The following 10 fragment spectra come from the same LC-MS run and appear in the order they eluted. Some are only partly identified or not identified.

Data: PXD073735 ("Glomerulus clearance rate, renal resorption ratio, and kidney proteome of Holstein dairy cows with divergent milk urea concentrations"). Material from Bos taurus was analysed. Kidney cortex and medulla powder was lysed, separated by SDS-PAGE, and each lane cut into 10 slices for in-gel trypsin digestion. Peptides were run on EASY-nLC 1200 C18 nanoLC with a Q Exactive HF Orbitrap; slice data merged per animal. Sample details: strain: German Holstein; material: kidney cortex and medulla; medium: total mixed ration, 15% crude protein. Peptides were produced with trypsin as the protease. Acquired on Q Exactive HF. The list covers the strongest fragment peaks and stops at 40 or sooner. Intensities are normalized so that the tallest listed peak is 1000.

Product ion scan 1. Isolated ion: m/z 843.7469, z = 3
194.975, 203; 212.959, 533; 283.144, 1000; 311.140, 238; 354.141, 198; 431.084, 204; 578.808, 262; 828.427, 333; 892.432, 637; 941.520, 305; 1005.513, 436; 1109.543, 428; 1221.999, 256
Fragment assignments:
892.432,y8
1005.513,y9 +I
1109.543,y20^2
311.140,b2 +YF
828.427,y8-CH4SO
941.520,y9-CH4SO
283.144,a2
Top hit: YFSDNQLQEGKNVIGLQM[+15.9949]GTNR with an M+1 precursor
Confidence: 0.60

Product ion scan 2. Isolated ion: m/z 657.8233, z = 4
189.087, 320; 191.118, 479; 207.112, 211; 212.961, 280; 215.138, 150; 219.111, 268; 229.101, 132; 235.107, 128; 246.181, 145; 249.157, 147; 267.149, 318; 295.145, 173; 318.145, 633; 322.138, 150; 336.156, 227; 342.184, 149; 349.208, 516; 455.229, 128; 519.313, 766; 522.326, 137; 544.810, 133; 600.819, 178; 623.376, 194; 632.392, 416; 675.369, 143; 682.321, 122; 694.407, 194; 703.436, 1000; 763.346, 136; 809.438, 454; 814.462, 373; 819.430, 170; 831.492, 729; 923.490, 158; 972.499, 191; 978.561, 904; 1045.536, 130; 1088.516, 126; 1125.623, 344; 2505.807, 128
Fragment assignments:
246.181,y2 +VK
522.326,y4 +YL
623.376,y5 +T
694.407,y6 +A
809.438,y7 +D
972.499,y8 +Y
219.111,b2 +AF
191.118,a2
Top hit: AFTGYLGTDQSKWEAYDATYLVK with an M+1 precursor
Confidence: 0.90

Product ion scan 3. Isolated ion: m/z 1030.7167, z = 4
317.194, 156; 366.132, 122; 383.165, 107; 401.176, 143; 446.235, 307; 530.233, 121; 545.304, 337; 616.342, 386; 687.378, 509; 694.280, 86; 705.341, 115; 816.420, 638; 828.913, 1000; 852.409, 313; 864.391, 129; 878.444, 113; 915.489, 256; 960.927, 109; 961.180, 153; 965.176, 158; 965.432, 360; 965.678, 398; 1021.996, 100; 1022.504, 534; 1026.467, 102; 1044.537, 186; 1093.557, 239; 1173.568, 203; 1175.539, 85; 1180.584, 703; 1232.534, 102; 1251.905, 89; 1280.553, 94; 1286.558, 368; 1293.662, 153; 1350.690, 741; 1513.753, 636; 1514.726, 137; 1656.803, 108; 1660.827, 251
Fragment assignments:
317.194,y3 +AAR
446.235,y4 +E
545.304,y5 +V
616.342,y6 +A
687.378,y7 +A
816.420,y8 +E
915.489,y9 +V
1044.537,y10 +E
1173.568,y11 +E
1656.803,y16
828.913,y16^2
878.444,y17^2 +V
965.678,y36^4
1026.467,b9
1232.534,b22^2
366.132,int(DSY)
Top hit: FLPCSSYLDSYDPSTGEVYCHVPNSGKEEVEAAVEAAR
Confidence: 0.90

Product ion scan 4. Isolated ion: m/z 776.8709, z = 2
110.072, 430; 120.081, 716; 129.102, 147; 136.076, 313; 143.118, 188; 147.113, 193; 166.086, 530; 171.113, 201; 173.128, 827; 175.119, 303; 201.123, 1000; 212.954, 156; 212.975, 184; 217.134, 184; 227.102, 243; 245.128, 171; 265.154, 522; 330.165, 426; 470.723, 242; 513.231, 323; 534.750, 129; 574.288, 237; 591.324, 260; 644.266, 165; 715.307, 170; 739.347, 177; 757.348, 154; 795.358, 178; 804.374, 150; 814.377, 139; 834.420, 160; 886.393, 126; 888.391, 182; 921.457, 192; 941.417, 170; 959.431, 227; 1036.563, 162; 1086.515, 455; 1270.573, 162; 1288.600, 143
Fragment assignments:
166.086,y1 +F
265.154,y2 +V
201.123,b2 +TV
330.165,b3 +E
574.288,b5 +PF
1086.515,b10
1288.600,b12 +MA
1270.573,b12-H2O
173.128,a2
143.118,int(AV-CO)
171.113,int(AV)
217.134,int(PF-CO)
227.102,int(EP)
245.128,int(PF)
513.231,int(PEGTQ)
120.081,imm. F
Top hit: TVEPFPEGTQMAVF
Confidence: 0.90

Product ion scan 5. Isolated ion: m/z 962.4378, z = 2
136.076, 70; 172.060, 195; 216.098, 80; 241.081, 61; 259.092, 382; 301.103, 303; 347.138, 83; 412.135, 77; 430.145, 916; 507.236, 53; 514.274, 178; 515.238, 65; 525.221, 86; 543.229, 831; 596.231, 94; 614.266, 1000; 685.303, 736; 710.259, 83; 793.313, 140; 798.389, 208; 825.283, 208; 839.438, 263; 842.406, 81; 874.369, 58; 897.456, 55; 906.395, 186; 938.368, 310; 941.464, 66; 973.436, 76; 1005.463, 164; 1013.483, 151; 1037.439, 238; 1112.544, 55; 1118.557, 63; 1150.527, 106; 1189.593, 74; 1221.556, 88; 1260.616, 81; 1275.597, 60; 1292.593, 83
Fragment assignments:
514.274,y4
839.438,y7 +PVE
1013.483,y8 +C[+71.0371]
507.236,y8^2
1112.544,y9 +V
1275.597,y10 +Y
136.076,imm. Y
Top hit: DNSQGFYVC[+71.0371]PVEPQNR
Confidence: 0.75

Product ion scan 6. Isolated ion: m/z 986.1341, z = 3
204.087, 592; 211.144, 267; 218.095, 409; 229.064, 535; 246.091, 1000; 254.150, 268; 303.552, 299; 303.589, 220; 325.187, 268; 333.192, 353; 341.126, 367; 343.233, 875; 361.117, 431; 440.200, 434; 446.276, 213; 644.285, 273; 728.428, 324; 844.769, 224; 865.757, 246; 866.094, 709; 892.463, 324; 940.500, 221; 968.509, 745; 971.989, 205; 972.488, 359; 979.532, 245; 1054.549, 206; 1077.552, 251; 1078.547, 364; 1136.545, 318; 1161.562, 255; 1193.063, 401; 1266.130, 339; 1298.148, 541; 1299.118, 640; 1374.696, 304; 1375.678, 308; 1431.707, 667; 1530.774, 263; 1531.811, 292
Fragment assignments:
333.192,y2 +WK
446.276,y3 +L
1054.549,y8
971.989,y17^2
1078.547,y19^2 +NV
1193.063,y21^2 +ND
1298.148,y23^2 +PL
246.091,b2 +NM
361.117,b3 +D
229.064,b2-NH3
218.095,a2
325.187,int(PLN)
972.488,y17^2+i
Top hit: NMDPLNDNVTSLLNASSDKFM[+15.9949]ADLWK with an M+1 precursor
Confidence: 0.90

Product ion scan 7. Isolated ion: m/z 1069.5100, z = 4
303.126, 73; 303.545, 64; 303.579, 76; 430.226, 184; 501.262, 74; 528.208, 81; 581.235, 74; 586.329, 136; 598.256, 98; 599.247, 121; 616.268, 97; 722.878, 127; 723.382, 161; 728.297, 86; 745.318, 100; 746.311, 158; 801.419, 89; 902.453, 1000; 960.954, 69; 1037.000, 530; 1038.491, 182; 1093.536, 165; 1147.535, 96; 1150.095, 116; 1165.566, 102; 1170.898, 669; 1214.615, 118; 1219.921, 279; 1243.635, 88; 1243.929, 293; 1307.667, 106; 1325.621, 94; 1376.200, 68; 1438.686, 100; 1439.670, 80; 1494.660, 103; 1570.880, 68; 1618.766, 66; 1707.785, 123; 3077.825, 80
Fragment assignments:
722.878,y13^2
902.453,y16^2 +PFD
1037.000,y19^2 +PGD
1093.536,y20^2 +L
1150.095,y21^2 +I
1170.898,y30^3
1219.921,y31^3 +F
303.126,b3 +SNT
616.268,b7
528.208,b6-NH3
598.256,b7-H2O
745.318,b8-H2O
746.311,b8-NH3
723.382,y13^2+i
Top hit: SNTGGQAFPQC[+71.0371]VFDHWQILPGDPFDNTSRPSQVVAETR with an M+2 precursor
Confidence: 0.40
Close rivals: SNTGGQAFPQC[+71.0371]VFDHWQ[+0.9840]ILPGDPFDNTSRPSQVVAETR with an M+1 precursor 0.15
Either deamidation, or the instrument picked a heavier isotope.

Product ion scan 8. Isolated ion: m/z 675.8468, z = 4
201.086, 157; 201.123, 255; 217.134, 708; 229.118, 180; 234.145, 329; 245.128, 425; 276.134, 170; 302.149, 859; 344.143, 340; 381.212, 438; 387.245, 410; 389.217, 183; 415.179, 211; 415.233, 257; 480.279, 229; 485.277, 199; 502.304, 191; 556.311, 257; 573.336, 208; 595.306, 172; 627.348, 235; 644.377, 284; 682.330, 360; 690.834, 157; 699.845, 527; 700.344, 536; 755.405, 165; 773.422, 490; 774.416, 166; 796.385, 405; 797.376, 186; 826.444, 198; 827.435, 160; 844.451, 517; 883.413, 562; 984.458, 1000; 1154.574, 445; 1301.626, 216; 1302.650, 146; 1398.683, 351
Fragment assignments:
234.145,y2 +SK
381.212,y3 +F
480.279,y4 +V
595.306,y5 +D
682.330,y6 +S
796.385,y7 +N
883.413,y8 +S
984.458,y9 +T
1154.574,y11 +GI
1301.626,y12 +F
1398.683,y13 +P
699.845,y13^2
276.134,b2 +QF
389.217,b3 +L
502.304,b4 +L
573.336,b5 +A
644.377,b6 +A
773.422,b7 +E
844.451,b8 +A
690.834,y13-H2O^2
485.277,b4-NH3
556.311,b5-NH3
627.348,b6-NH3
755.405,b7-H2O
826.444,b8-H2O
827.435,b8-NH3
201.086,int(AE)
201.123,int(ID-CO)
217.134,int(PF-CO)
229.118,int(ID)
245.128,int(PF)
302.149,int(PFG)
344.143,int(IDD)
415.179,int(AIDD)
415.233,int(IPFG)
700.344,y13^2+i
Top hit: QFLLAAEAIDDIPFGITSNSDVFSK with an M+2 precursor
Confidence: 0.99

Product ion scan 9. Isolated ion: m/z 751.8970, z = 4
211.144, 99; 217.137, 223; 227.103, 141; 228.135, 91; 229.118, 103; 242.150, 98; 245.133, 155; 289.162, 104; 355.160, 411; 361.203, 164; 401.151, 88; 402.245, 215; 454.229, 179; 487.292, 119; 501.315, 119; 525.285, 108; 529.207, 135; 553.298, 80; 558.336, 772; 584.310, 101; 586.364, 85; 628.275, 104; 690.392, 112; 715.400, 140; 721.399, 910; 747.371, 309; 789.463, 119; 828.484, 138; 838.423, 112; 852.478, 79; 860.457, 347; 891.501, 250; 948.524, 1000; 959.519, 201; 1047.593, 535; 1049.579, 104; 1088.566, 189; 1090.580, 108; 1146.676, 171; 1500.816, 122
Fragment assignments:
289.162,y2 +NR
402.245,y3 +L
501.315,y4 +V
558.336,y5 +G
721.399,y6 +Y
361.203,y6^2
891.501,y8 +GI
948.524,y9 +G
1047.593,y10 +V
1500.816,y14
245.133,b2 +LM
584.310,b5 +EPI
747.371,b6 +Y
860.457,b7 +L
959.519,b8 +V
1088.566,b9 +E
217.137,a2
211.144,int(PI)
227.103,int(EP)
228.135,int(QV)
229.118,int(VE)
242.150,int(IQ)
355.160,int(PEQ)
401.151,int(C[+71.0371]PE)
454.229,int(PEQV)
487.292,int(PIYL)
529.207,int(QC[+71.0371]PE)
553.298,int(PEQVV)
715.400,int(PIYLVE)
Top hit: LMEPIYLVEIQC[+71.0371]PEQVVGGIYGVLNR with an M+1 precursor
Confidence: 0.95

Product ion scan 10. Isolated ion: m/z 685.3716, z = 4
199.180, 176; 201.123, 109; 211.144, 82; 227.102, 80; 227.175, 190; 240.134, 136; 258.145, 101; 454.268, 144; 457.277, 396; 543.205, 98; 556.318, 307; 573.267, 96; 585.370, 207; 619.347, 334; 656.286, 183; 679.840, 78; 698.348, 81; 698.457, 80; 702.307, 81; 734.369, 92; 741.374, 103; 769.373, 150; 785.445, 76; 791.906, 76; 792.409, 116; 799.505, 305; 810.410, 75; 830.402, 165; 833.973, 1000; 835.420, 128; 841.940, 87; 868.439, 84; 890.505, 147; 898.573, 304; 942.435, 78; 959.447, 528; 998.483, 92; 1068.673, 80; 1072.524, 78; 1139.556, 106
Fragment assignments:
619.347,y5
734.369,y6 +D
835.420,y7 +T
998.483,y8 +Y
227.175,b2 +LL
199.180,a2
Top hit: LLLFPFLSPQKDPEIYTDPEVFK with an M+2 precursor
Confidence: 0.60